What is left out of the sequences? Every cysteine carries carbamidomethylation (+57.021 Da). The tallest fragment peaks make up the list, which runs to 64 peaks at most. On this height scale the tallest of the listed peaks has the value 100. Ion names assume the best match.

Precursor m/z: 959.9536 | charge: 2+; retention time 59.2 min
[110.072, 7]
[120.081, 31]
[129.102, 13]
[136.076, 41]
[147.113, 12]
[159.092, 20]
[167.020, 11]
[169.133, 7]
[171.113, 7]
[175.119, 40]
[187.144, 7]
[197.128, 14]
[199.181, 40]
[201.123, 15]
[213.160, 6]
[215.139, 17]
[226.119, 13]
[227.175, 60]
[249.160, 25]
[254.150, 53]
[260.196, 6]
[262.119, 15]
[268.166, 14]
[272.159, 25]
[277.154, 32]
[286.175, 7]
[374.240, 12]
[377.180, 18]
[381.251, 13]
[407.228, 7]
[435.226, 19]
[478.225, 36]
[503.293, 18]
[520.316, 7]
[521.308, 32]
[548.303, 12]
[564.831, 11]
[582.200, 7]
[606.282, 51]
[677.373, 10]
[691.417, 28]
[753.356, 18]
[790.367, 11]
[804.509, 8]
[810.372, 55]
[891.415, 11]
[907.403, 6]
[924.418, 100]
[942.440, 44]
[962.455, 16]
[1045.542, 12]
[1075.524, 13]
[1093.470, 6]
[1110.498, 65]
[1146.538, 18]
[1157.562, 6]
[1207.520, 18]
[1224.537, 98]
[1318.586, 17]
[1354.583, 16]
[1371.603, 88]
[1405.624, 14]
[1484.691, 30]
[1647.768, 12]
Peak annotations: 175.119 = y1; 377.180 = y3; 478.225 = y4; 606.282 = y6; 753.356 = y7; 810.372 = y8; 924.418 = y9; 1110.498 = y10; 1224.537 = y11; 1371.603 = y12; 1484.691 = y13; 1647.768 = y14; 272.159 = b3; 435.226 = b4; 548.303 = b5; 907.403 = y9-NH3; 1093.470 = y10-NH3; 1207.520 = y11-NH3; 1354.583 = y12-NH3; 254.150 = b3-H2O; 677.373 = b6-H2O; 407.228 = a4; 520.316 = a5; 187.144 = TI-CO internal; 197.128 = TI-H2O internal; 215.139 = TI internal; 249.160 = IY-CO internal; 262.119 = FN internal; 277.154 = IY internal; 120.081 = imm(F); 136.076 = imm(Y); 159.092 = imm(W)
First choice: GTIYLFNWNGFGATSDR
How sure: 99%
Next best: none in contention
Formula: C88H123N23O26
Calculated mass: 1917.9010 Da
Mass error: -4.3 ppm
Intensity explained: 66%
Source protein: WD repeat-containing protein 55 (WDR55, Q9H6Y2)
Taxon: Homo sapiens
Residues the ladder does not order: G1-I3, G12-A13, S15-D16

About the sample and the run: The origin of the sample is Homo sapiens. Fragmentation technique: HCD.